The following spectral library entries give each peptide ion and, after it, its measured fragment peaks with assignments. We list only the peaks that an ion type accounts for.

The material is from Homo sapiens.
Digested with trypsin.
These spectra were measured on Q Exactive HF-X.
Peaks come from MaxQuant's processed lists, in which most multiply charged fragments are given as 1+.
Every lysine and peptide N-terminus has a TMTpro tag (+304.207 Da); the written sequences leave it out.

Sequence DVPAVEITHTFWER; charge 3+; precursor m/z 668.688
110.07;63% [imm. H]  120.08;16% [imm. F]  141.10;4% [internal-PA-CO]  158.09;6% [y1-NH3]  159.09;11% [imm. W]
169.10;8% [internal-PA]  175.12;34% [y1]  201.12;4% [internal-VE-CO]  211.12;4% [internal-TH-CO]  215.14;7% [internal-IT]
229.12;7% [internal-VE]  239.11;17% [internal-TH]  268.17;5% [internal-VPA]  305.21;6% [cleaved tag]  340.16;4% [internal-THT]
397.21;6% [internal-PAVE]  420.24;43% [b1]  429.21;4% [y6-H2O++]  473.22;6% [y3-NH3]  490.24;7% [y3]
491.32;7% [a2]  519.31;80% [b2]  616.36;23% [b3]  637.31;18% [y4]  659.41;12% [a4]
687.40;100% [b4]  738.36;46% [y5]  758.48;6% [a5]  786.47;30% [b5]  875.42;24% [y6]
915.51;39% [b6]  976.47;24% [y7]  977.47;26% [y7 13C]  1028.60;5% [b7]  1089.55;21% [y8]
1388.70;5% [y11]  1485.75;21% [y12]
Confidence: firm

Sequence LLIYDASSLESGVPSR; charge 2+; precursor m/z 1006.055
112.09;4% [imm. R-NH3]  136.08;3% [imm. Y]  157.11;3% [y1-H2O]  158.09;3% [y1-NH3]  175.12;22% [y1]
185.09;2% [internal-PS]  245.12;3% [y2-NH3]  305.21;25% [cleaved tag]  342.18;21% [y3-NH3]  359.20;21% [y3]
390.30;28% [a1]  418.30;71% [b1]  458.27;3% [y4]  503.39;5% [a2]  515.29;8% [y5]
531.38;58% [b2]  602.33;36% [y6]  616.47;5% [a3]  644.47;31% [b3]  731.37;5% [y7]
807.53;8% [b4]  844.45;5% [y8]  922.56;19% [b5]  931.48;6% [y9]  993.59;9% [b6]
1018.52;10% [y10]  1071.55;6% [y11-H2O]  1080.63;4% [b7]  1089.55;94% [y11]  1149.65;6% [b8-H2O]
1187.56;2% [y12-NH3]  1204.58;21% [y12]  1349.63;3% [y13-H2O]  1367.65;50% [y13]  1409.79;4% [b10]
1480.73;35% [y14]  1553.84;2% [b12]  1575.80;3% [y15-H2O]  1593.81;44% [y15]  1652.91;2% [b13]
2011.10;100% [prec]
Confidence: firm

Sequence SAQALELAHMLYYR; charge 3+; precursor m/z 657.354
110.07;84% [imm. H]  136.08;12% [imm. Y]  157.13;5% [internal-AL-CO]  158.09;5% [y1-NH3]  175.12;24% [y1]
185.13;5% [internal-AL]  209.10;10% [internal-AH]  215.14;4% [internal-LE-CO]  243.13;7% [internal-LE]  245.13;3% [internal-ML]
269.11;11% [internal-HM]  305.21;9% [cleaved tag]  321.16;8% [y2-NH3]  322.19;5% [internal-LAH]  338.18;5% [y2]
340.14;11% [internal-AHM]  392.25;11% [b1]  453.23;5% [internal-LAHM]  463.28;20% [b2]  484.22;3% [y3-NH3]
501.25;12% [y3]  563.35;5% [a3]  591.34;64% [b3]  614.33;28% [y4]  634.39;6% [a4]
662.38;100% [b4]  745.37;48% [y5]  775.47;28% [b5]  876.51;4% [a6]  882.43;34% [y6]
904.51;42% [b6]  953.47;17% [y7]  1017.59;9% [b7]  1066.55;26% [y8]  1088.63;8% [b8]
1177.58;3% [y9-H2O]  1195.59;26% [y9]  1225.69;3% [b9]  1308.68;12% [y10]
Confidence: firm

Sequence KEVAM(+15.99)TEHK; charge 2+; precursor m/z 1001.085
110.07;12% [imm. H]  305.21;41% [cleaved tag]  451.32;100% [y1]  588.38;83% [y2]  709.52;11% [a1]
717.42;33% [y3]  737.52;50% [b1]  801.44;13% [y4-NH3]  818.47;26% [y4]  838.57;10% [a2]
866.56;39% [b2]  901.51;28% [y5-CH4SO]  937.63;45% [a3]  965.51;11% [y5]  965.63;46% [b3]
972.55;48% [y6-CH4SO]  992.08;18% [prec-H2O++]  1036.54;10% [y6]  1036.67;50% [b4]  1071.62;21% [y7-CH4SO]
1119.71;19% [b5-CH4SO]  1135.61;11% [y7]  1200.66;26% [y8-CH4SO]  1220.75;11% [b6-CH4SO]  1264.65;10% [y8]
1349.80;47% [b7-CH4SO]  1413.79;12% [b7]  1486.85;44% [b8-CH4SO]  1550.85;15% [b8]
Confidence: firm